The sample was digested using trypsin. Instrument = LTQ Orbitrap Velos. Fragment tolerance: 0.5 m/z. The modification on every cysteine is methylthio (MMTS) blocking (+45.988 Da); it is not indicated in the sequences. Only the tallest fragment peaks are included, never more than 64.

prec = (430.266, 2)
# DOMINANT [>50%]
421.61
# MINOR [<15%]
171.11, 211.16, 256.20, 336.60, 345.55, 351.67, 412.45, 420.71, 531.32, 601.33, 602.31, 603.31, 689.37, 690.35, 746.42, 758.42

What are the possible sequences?
#1 LGSATIGLK, confident

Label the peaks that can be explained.
b2 (171.11), y7-H2O++ or y7-NH3++ (336.60), parent-H2O++ (421.61), y5 (531.32), y6 (602.31), y6 isotope (603.31), y7 (689.37), y7 isotope (690.35), y8 (746.42)

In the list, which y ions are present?
y5, y6, y7 and y8.

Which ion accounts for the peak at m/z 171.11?
The peak at m/z 171.11 is assigned to b2, which represents the first 2 residues (LG), charge 1+.

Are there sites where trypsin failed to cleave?
Missed cleavages: none.